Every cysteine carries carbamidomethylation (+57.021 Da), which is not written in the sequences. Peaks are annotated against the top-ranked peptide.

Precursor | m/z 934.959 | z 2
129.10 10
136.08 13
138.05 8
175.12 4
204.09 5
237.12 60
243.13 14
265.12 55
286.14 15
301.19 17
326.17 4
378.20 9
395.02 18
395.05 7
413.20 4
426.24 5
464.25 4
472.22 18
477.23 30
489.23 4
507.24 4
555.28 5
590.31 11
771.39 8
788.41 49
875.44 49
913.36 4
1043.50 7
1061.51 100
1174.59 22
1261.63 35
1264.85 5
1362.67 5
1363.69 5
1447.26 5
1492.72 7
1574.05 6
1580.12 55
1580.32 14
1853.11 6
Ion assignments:
477.23 → y4
590.31 → y5
788.41 → y7
875.44 → y8
1061.51 → y10
1174.59 → y11
1261.63 → y12
1362.67 → y13
265.12 → b2
378.20 → b3
507.24 → b4
129.10 → y1-H2O
771.39 → y7-NH3
1043.50 → y10-H2O
489.23 → b4-H2O
237.12 → a2
243.13 → int. IE
286.14 → int. SPT
426.24 → int. PTIN
555.28 → int. PTINE
136.08 → imm(Y)
ID: TYIETSIGESPTINESK
Confidence: 0.99
Not ruled out: none close
Modifications: none
Molecular formula: C80H129N19O32
Matched intensity: 72%
Protein match: Putative solute carrier family 17, member 7 (Vesicular glutamate transporter) (A0A3Q0KLG2)
Position in protein: 286-302

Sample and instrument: The sample was obtained from Schistosoma mansoni. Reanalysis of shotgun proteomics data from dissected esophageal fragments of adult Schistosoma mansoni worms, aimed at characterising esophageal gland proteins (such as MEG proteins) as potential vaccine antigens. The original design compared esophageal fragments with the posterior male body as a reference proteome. Sample details: material: esophageal fragment of adult worm; time: adult, 45 days after mouse infection. The protein sample was treated with trypsin for digestion. Which instrument? Q Exactive HF.